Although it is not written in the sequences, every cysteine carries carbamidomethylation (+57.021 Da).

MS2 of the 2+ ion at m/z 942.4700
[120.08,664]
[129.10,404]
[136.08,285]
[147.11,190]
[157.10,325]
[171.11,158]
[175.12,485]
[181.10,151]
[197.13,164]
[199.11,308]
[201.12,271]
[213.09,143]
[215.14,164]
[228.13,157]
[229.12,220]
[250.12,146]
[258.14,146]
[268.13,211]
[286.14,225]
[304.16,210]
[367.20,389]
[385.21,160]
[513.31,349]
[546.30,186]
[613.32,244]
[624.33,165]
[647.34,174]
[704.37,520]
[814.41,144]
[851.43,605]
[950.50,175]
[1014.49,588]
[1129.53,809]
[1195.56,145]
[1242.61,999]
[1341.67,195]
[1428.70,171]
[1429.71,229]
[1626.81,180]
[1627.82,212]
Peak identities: 175.12: y(1) +R, 546.30: y(5), 647.34: y(6) +T, 704.37: y(7) +G, 851.43: y(8) +F, 1014.49: y(9) +Y, 1129.53: y(10) +D, 1242.61: y(11) +L, 1341.67: y(12) +V, 1428.70: y(13) +S, 1626.81: y(15) +PT, 157.10: b(1) +(+43.01)-L, 258.14: b(2) +T, 624.33: b(6)-18, 129.10: a(1), 171.11: int TP-28, 181.10: int TP-18, 199.11: int TP, 201.12: int LD-28, 228.13: int VQ, 229.12: int LD, 268.13: int PTS-18, 286.14: int PTS, 385.21: int PTSV, 613.32: int PTSVLD, 120.08: Imm-F, 136.08: Imm-Y, 1429.71: y(13) iso1, 1627.82: y(15) iso1
Potential peptides:
1. (+43.01)-LTPTSVLDYFGTGSVQR: 0.99
Formula: C83H130N22O28
Calculated monoisotopic mass: 1882.9425 Da
Precursor error: -9.0 ppm
Bond coverage: 12 of 16
Source protein: Replication factor C subunit 1 (RFC1, P35251)
Residues: 160-176
Taxon: Homo sapiens
Observed mass: 1882.925 Da

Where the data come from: Species sampled: Homo sapiens. Experimental condition: run type: fraction series; strain: HEK293; material: cells; dose: 250 µg peptide; fraction: 01. Digest: trypsin. Spectra were acquired by HCD fragmentation.